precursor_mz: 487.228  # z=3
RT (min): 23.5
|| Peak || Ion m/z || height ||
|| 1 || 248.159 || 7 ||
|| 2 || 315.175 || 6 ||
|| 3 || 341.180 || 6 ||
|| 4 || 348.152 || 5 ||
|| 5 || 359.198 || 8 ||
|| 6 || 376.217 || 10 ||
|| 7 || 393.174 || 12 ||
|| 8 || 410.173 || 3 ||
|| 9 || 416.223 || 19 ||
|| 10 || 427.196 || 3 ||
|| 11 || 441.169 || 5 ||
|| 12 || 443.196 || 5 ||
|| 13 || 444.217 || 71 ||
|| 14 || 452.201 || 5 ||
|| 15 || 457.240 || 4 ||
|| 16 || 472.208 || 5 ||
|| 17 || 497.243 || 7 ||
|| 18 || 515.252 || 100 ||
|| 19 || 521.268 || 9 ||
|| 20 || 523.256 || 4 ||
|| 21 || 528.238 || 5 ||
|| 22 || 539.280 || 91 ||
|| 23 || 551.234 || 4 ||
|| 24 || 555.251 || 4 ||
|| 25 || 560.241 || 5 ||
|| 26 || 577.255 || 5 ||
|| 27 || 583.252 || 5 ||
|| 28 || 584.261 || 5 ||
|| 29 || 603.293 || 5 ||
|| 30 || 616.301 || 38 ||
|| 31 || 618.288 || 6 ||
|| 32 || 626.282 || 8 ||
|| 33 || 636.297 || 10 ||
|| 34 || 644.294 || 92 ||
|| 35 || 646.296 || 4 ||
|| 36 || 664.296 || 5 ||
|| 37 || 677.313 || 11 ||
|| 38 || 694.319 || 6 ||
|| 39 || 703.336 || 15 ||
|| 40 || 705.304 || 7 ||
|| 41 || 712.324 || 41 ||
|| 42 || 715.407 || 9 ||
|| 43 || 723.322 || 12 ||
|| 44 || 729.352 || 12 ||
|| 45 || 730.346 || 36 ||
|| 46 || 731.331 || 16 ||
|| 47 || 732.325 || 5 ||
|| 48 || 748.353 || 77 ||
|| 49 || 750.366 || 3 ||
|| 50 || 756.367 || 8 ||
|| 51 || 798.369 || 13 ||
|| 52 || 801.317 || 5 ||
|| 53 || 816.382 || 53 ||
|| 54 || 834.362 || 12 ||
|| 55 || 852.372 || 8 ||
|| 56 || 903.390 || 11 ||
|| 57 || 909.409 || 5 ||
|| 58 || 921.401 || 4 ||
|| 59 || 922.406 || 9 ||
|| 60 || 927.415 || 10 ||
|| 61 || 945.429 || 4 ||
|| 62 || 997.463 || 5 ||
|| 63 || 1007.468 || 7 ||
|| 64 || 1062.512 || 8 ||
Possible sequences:
#1 SRAEAESW(kyn)YQTK (prob. 0.90)
Elemental formula: C62H94N18O23
Theoretical neutral mass: 1458.6739 Da
Matched intensity: 66%
Cleavages seen: 8 of 11
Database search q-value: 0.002
Neutral mass: 1458.662 Da
Residues whose order the peaks leave open: S1-A3, T11-K12
Peak labels:
ion	m/z
y2	248.159
b3	315.175
y3	376.217
YQT internal	393.174
a4	416.223
b4-NH3	427.196
b4	444.217
b8-H2O^2	452.201
b5-H2O	497.243
b5	515.252
y4-H2O	521.268
y4	539.280
a6	616.301
b6-H2O	626.282
b6	644.294
a7	703.336
y5-NH3	712.324
y5	729.352
b7	731.331
y6-H2O	798.369
y6	816.382
b8-H2O	903.390
b8	921.401
y7-H2O	927.415
y7	945.429

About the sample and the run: Species: Homo sapiens. The sample: material: esophageal biopsy. The peptides result from digestion with trypsin. Tandem mass spectra were obtained on timsTOF Pro 2.